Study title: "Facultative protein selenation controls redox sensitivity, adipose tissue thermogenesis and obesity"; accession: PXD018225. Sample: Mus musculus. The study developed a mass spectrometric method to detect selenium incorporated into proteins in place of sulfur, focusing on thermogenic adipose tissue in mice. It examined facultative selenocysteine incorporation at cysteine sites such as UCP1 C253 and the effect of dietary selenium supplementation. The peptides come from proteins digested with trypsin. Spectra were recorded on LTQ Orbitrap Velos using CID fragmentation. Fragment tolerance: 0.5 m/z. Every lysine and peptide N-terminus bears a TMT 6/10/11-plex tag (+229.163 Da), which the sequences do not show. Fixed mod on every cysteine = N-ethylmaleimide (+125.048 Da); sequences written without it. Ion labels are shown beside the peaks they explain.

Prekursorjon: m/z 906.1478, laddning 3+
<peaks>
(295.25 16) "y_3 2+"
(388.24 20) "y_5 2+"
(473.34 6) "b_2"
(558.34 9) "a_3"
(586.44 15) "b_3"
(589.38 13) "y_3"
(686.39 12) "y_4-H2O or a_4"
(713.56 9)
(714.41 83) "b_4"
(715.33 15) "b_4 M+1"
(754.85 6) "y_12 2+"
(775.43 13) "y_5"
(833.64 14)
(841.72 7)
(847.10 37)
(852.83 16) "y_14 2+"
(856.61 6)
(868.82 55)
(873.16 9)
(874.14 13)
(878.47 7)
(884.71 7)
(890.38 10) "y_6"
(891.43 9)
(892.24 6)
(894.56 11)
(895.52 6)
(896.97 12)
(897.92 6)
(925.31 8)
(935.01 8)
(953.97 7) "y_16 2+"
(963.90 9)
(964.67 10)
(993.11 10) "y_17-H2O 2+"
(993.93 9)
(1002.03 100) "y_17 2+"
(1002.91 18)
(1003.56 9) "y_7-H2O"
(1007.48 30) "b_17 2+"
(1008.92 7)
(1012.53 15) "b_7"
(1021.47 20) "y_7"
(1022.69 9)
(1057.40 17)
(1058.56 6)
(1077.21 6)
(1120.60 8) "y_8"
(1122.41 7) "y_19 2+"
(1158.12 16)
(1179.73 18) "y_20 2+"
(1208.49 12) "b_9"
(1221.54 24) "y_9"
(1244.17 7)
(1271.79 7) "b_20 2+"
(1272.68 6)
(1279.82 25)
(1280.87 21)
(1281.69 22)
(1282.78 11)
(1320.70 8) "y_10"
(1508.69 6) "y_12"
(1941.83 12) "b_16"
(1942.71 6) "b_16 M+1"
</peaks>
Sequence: ENLQPNSPVGMVTVMDADKGR
ID confidence: confident
Not ruled out: none found
Monoisotopic mass: 2715.4090 Da
Precursor mass error: +4.6 ppm
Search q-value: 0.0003
Protein: Protocadherin 7 (Pcdh7, A0A0A6YY83)
Residues: 650-670
Precursor neutral mass: 2715.422 Da
Residues whose order the peaks leave open: N6-S7, P8-V9, G10-M11, K19-G20